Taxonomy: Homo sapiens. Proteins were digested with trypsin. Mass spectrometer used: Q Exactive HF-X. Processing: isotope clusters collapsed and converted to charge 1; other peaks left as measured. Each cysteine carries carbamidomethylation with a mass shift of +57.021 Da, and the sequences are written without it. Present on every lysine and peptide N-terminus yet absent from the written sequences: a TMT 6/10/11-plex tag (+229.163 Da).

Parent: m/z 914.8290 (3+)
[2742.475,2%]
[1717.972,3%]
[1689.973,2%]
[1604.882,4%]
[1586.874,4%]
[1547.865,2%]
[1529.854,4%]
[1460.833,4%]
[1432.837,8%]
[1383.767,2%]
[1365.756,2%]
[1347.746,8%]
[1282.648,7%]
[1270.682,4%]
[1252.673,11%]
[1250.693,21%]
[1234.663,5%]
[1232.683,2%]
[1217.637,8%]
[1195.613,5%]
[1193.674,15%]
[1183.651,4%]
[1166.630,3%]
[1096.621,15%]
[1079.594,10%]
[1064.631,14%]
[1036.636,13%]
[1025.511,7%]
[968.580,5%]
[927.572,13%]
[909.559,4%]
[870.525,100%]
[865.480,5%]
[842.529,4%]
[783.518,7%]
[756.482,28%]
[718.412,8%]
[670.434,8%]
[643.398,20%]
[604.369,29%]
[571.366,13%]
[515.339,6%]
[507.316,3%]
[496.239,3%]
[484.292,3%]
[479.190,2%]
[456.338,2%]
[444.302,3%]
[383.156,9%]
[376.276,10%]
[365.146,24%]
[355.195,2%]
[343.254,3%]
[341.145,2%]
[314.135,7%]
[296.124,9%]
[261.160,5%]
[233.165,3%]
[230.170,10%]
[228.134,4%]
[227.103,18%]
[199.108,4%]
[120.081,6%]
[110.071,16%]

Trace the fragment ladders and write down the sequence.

The precursor at m/z 914.8290, charge 3+, has a neutral mass of 2741.465 Da.

In the y series, reading runs from the C-terminus and begins at water plus a proton (19.018):
y1 376.276: +357.258 = K(+229.16)
y2 507.316: +131.040 = M
y3 604.369: +97.053 = P
y4 718.412: +114.043 = N
y5 865.480: +147.068 = F
y6 1025.511: +160.031 = C(+57.02)
y8 1195.613: +170.102 = a gap, perhaps A + V, or G + L/I
y9 1282.648: +87.035 = S
Remainder from the last y ion to MH+: 1459.82 = residues left unassigned

b-ion series, N-terminus onward, starting at 1.007 (a proton):
b1 343.254: +342.247 = L/I with the terminal +229.16
b2 456.338: +113.084 = L/I
b3 571.366: +115.028 = D
b4 670.434: +99.068 = V
b5 783.518: +113.084 = L/I
b7 927.572: +144.054 = a gap, perhaps G + S
b8 1064.631: +137.059 = H
b9 1193.674: +129.043 = E
b10 1250.693: +57.019 = G
b11 1347.746: +97.053 = P
b12 1460.833: +113.087 = L/I
b13 1547.865: +87.032 = S
b14 1604.882: +57.017 = G
b15 1717.972: +113.090 = L/I

Combined: LLDVL<144.054>HEGPLSGLCFNPMK. These steps give only the mass of each gap. Leu and Ile weigh the same, so both are written L.

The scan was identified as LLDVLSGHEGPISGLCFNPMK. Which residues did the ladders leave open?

SG accounts for the 144.054 gap (calc. 144.053).
Whole peptide: calculated 2741.465 Da, measured 2741.465.

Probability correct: 0.99
Peak identities:
376.28,y1
507.32,y2
604.37,y3
718.41,y4
865.48,y5
1025.51,y6
1195.61,y8
1282.65,y9
343.25,b1
456.34,b2
571.37,b3
670.43,b4
783.52,b5
927.57,b7
1064.63,b8
1193.67,b9
1250.69,b10
1347.75,b11
1460.83,b12
1547.87,b13
1604.88,b14
1717.97,b15
909.56,b7-H2O
1232.68,b10-H2O
1529.85,b13-H2O
1586.87,b14-H2O
1036.64,a8
1432.84,a12
1689.97,a15
2742.48,parent
355.20,GPIS internal
110.07,imm(H)
120.08,imm(F)
230.17,tag ion